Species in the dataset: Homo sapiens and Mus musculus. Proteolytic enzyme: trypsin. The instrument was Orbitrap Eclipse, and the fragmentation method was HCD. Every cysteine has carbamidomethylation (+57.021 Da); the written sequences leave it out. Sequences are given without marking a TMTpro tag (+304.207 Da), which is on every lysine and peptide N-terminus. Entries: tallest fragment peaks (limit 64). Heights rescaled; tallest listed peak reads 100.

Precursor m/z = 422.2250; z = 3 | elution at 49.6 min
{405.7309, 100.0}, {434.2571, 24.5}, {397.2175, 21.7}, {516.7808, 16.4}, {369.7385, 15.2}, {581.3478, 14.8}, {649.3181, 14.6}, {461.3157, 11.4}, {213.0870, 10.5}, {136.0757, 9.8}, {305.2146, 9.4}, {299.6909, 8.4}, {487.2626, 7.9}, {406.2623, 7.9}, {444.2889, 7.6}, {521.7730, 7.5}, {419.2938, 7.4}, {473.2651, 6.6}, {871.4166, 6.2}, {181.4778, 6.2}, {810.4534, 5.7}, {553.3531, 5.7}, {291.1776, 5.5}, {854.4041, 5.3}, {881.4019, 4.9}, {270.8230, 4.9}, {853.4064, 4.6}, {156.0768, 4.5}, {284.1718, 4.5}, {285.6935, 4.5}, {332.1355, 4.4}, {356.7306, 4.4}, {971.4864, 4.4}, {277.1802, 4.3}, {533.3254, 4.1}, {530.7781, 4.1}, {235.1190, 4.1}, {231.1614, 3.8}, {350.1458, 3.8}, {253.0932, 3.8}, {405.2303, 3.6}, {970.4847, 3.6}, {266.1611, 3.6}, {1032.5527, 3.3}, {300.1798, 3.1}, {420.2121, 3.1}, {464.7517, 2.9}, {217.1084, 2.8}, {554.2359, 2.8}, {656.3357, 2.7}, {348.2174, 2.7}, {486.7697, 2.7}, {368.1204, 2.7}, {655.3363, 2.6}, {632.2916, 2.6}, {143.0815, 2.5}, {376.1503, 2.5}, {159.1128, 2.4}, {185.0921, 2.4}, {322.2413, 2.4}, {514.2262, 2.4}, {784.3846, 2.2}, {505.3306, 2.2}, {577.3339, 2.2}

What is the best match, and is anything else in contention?
RHPDYSVS
Probability correct: 95%

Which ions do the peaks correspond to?
136.0757,imm. Y
185.0921,internal-PD-CO
213.0870,internal-PD
231.1614,b1 2+
235.1190,internal-HP
291.1776,b2-NH3 2+
299.6909,b2 2+
305.2146,intact tag
348.2174,b3 2+
350.1458,internal-HPD
376.1503,internal-PDY
397.2175,b4-NH3 2+
405.7309,b4 2+
461.3157,b1
487.2626,b5 2+
521.7730,b6-H2O 2+
530.7781,b6 2+
581.3478,b2-NH3
810.4534,b4

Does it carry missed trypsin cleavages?
1, located after R1.

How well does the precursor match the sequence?
The mass error is -0.1 ppm, as the calculated m/z is 422.2250.

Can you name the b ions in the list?
b1, b2, b3, b4, b5 and b6.

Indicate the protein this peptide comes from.
Albumin (Alb, P07724, Mus musculus), residues 361 to 368.